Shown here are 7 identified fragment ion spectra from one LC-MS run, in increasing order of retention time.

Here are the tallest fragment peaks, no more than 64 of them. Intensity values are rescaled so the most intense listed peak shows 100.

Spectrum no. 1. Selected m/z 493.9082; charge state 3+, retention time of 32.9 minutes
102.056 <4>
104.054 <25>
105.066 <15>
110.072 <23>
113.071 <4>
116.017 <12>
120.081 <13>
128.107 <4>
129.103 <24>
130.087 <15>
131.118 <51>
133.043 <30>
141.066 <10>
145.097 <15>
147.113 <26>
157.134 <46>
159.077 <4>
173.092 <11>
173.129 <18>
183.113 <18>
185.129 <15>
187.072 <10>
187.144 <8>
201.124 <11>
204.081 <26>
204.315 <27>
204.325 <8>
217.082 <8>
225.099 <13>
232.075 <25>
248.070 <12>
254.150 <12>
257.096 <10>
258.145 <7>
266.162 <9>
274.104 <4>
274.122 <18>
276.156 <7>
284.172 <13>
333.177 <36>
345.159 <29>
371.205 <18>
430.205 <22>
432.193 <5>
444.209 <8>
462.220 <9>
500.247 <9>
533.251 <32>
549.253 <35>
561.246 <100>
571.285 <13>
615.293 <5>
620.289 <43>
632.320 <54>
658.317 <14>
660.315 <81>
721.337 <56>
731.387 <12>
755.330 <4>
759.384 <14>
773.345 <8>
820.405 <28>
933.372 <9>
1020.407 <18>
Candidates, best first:
- RDGTMVVTASEGEK - 99%
Precursor neutral mass: 1478.703 Da
Order not fixed by the main ion series: R1-T4
Ion assignments: 102.056 = imm(E), 104.054 = imm(M), 129.103 = y1-H2O, 130.087 = y1-NH3, 141.066 = int. GT-H2O, 145.097 = int. TA-CO, 147.113 = y1, 159.077 = int. GT, 173.092 = int. TA, 173.129 = int. VT-CO, 183.113 = int. VT-H2O, 187.072 = int. EG, 201.124 = int. VT, 217.082 = int. SE, 258.145 = y2-H2O, 274.104 = int. DGT, 276.156 = y2, 333.177 = y3, 430.205 = b4, 444.209 = y4-H2O, 462.220 = y4, 533.251 = a5, 549.253 = y5, 561.246 = b5, 620.289 = y6, 632.320 = a6, 660.315 = b6, 721.337 = y7, 731.387 = a7, 759.384 = b7, 820.405 = y8
Probably mixed in: LC(cam)ALSC(cam)DSAESHK/3 at m/z 493.22, with 274.122 = b2, 284.172 = y2, 345.159 = b3, 371.205 = y3, 500.247 = y4, 571.285 = y5, 658.317 = y6, 773.345 = y7, 933.372 = y8, 1020.407 = y9

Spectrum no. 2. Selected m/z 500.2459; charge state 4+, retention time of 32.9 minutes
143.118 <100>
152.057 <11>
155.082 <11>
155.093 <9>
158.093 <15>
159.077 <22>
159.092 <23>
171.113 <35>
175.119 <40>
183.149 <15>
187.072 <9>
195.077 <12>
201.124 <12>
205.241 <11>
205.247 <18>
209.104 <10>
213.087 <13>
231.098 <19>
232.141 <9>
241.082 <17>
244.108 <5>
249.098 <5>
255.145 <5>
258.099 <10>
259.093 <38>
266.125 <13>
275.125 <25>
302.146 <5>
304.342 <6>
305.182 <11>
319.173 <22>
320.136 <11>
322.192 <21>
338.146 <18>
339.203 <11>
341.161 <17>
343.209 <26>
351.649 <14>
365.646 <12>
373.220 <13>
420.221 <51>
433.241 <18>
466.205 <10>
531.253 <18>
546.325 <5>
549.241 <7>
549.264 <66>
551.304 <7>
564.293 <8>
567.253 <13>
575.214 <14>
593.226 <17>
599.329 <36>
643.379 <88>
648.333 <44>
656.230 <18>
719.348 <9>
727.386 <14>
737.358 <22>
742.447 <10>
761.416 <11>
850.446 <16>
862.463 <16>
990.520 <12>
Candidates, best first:
- HHC(cam)GTHAPGWLAGSRPTR - 90%
Precursor neutral mass: 1996.954 Da
Order not fixed by the main ion series: C3-T5, P8-R15, P16-T17
Ion assignments: 158.093 = y1-NH3, 159.092 = imm(W), 175.119 = y1, 275.125 = b2, 365.646 = b6(2+), 373.220 = y3, 575.214 = b5-H2O, 593.226 = b5, 599.329 = y11(2+), 727.386 = y7-NH3

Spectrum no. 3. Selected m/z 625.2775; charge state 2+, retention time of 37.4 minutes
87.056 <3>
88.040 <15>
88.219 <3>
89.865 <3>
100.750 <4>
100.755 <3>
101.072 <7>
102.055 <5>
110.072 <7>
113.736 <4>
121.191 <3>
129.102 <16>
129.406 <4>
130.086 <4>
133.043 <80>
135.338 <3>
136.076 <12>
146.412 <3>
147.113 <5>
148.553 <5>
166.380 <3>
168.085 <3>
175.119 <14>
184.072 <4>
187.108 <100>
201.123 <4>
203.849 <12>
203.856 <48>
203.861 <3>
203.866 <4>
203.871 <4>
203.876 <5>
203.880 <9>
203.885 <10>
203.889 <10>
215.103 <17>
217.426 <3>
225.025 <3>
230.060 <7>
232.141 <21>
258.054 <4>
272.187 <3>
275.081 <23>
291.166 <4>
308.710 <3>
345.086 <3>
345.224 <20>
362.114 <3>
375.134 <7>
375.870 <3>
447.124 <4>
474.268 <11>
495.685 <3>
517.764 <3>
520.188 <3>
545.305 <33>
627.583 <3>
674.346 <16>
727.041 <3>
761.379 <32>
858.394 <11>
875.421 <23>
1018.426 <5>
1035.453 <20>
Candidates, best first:
- DVC(cam)NSEAELGR - 99%
Precursor neutral mass: 1248.540 Da
Order not fixed by the main ion series: D1-V2
Ion assignments: 87.056 = imm(N), 88.040 = a1, 102.055 = imm(E), 133.043 = imm(C(cam)), 175.119 = y1, 187.108 = a2, 215.103 = b2, 232.141 = y2, 275.081 = int. C(cam)N, 345.224 = y3, 362.114 = int. C(cam)NS, 375.134 = b3, 474.268 = y4, 545.305 = y5, 674.346 = y6, 761.379 = y7, 858.394 = y8-NH3, 875.421 = y8, 1035.453 = y9

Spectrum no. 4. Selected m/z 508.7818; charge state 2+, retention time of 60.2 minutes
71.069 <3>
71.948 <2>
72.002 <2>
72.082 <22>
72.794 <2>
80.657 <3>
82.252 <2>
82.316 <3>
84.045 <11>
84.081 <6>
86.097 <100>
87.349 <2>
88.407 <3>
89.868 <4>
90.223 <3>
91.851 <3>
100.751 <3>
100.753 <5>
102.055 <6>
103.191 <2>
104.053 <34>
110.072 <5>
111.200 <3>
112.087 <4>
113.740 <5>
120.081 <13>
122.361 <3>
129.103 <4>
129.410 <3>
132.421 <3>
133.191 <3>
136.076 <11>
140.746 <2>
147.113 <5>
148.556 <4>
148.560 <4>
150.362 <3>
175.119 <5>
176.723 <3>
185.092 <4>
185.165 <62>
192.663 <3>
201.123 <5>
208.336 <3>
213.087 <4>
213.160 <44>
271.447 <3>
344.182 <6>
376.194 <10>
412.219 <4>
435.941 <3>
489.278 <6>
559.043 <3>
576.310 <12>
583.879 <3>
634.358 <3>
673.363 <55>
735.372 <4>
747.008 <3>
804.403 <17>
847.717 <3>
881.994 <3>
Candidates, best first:
- LVMPSLGSGR - 99%
Precursor neutral mass: 1015.549 Da
Order not fixed by the main ion series: L1-V2, G7-G9
Ion assignments: 72.082 = imm(V), 86.097 = imm(L/I), 104.053 = imm(M), 112.087 = imm(R-NH3), 175.119 = y1, 185.092 = int. PS, 185.165 = a2, 201.123 = int. SL, 213.160 = b2, 376.194 = y4, 489.278 = y5, 576.310 = y6, 673.363 = y7, 804.403 = y8

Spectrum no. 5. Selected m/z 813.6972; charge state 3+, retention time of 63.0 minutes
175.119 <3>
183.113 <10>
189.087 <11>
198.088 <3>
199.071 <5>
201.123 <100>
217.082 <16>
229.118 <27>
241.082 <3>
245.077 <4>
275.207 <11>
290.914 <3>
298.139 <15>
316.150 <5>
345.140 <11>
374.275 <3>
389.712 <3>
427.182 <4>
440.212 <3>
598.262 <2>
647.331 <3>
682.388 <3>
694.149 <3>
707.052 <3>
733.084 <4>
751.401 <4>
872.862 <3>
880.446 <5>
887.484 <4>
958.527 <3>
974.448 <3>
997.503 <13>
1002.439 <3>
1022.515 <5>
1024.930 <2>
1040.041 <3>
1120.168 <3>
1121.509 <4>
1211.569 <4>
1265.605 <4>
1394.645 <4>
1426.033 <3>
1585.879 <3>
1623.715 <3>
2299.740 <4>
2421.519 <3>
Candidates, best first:
- DLSEQLDDEEENAAEM(ox)TEVKK - 90%
Precursor neutral mass: 2438.070 Da
Order not fixed by the main ion series: D1-L2, E4-E9, E11-N12, M16-E18
Ion assignments: 189.087 = int. SE-CO, 199.071 = int. SE-H2O, 201.123 = a2, 217.082 = int. SE, 229.118 = b2, 245.077 = int. DE, 275.207 = y2, 298.139 = b3-H2O, 316.150 = b3, 345.140 = int. SEQ, 374.275 = y3, 427.182 = b4-H2O, 751.401 = y6, 880.446 = y7, 887.484 = y8-CH4SO, 1022.515 = y9, 1265.605 = y11, 1394.645 = y12

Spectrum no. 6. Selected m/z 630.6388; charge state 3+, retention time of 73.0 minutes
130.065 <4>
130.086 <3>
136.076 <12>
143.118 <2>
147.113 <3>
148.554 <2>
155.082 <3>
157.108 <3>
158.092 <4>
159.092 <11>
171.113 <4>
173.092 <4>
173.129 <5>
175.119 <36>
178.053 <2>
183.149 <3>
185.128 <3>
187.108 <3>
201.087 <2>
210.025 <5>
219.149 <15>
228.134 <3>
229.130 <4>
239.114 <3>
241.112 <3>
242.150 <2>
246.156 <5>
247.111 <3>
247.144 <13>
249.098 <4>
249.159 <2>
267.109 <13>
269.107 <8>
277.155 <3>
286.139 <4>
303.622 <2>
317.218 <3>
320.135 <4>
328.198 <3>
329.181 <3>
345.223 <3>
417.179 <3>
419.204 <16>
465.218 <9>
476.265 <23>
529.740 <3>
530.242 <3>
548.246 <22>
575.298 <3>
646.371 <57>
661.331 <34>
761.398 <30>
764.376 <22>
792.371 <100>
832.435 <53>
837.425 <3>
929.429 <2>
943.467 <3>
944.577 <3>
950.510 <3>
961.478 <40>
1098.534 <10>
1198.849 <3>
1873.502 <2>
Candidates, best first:
- RFDEIMHEADGIMVAR - 99%
Precursor neutral mass: 1888.895 Da
Order not fixed by the main ion series: R1-D3, G11-I12
Ion assignments: 143.118 = int. GI-CO, 157.108 = y1-H2O, 158.092 = y1-NH3, 171.113 = int. GI, 173.092 = int. EA-CO, 175.119 = y1, 201.087 = int. EA, 229.130 = y2-NH3, 239.114 = int. HE-CO, 241.112 = int. MH-CO, 246.156 = y2, 249.098 = int. HE-H2O, 267.109 = int. HE, 269.107 = int. MH, 286.139 = int. DGI, 328.198 = y3-NH3, 345.223 = y3, 417.179 = int. DGIM, 419.204 = b3, 465.218 = b7(2+), 476.265 = y4, 529.740 = b8(2+), 530.242 = b8(2+)+i, 548.246 = b4, 646.371 = y6, 661.331 = b5, 761.398 = y7, 764.376 = a6, 792.371 = b6, 832.435 = y8, 929.429 = b7, 943.467 = y9-H2O, 961.478 = y9, 1098.534 = y10

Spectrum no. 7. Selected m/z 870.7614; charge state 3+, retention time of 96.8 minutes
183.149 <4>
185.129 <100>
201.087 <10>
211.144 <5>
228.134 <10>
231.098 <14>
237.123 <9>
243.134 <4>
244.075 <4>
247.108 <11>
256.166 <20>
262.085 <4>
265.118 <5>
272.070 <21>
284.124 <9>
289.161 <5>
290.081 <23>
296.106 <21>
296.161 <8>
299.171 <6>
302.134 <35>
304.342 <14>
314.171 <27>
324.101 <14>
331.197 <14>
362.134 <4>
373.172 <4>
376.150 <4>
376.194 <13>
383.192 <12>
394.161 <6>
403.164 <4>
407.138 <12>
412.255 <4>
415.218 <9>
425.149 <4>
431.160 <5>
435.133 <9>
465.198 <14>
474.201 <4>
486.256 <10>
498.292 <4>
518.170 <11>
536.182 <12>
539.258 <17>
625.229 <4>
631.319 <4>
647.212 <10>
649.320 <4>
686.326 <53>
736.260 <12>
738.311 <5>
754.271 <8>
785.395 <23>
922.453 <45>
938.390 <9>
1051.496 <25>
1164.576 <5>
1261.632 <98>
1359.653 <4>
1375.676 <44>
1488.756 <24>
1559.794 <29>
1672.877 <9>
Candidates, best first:
- AIEC(cam)YTEAIALNPLEHVFYSNR - 99%
Precursor neutral mass: 2609.262 Da
Order not fixed by the main ion series: A1-I2, Y5-T6, E7-A8, I9-A10, L14-E15, N21-R22
Ion assignments: 183.149 = int. PL-CO, 185.129 = b2, 201.087 = int. EA, 211.144 = int. PL, 228.134 = int. LN, 231.098 = int. TE, 237.123 = int. YT-CO, 243.134 = int. IE, 247.108 = int. YT-H2O, 256.166 = int. AIA, 262.085 = int. EC(cam)-CO, 265.118 = int. YT, 272.070 = int. EC(cam)-H2O, 284.124 = int. TEA-H2O, 289.161 = y2, 290.081 = int. EC(cam), 296.106 = int. C(cam)Y-CO, 296.161 = b3-H2O, 299.171 = int. ALN, 302.134 = int. TEA, 314.171 = b3, 324.101 = int. C(cam)Y, 376.150 = int. YTE-H2O, 376.194 = y3, 394.161 = int. YTE, 403.164 = int. IEC(cam), 407.138 = int. C(cam)YT-H2O, 412.255 = int. IALN, 415.218 = int. TEAI, 425.149 = int. C(cam)YT, 465.198 = int. YTEA, 474.201 = b4, 539.258 = y4, 631.319 = y10(2+), 686.326 = y5, 738.311 = b6, 785.395 = y6, 922.453 = y7, 938.390 = b8, 1164.576 = y9, 1261.632 = y10, 1375.676 = y11, 1488.756 = y12, 1672.877 = y14

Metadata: Cleavage enzyme: trypsin. The measurements were made on Q Exactive.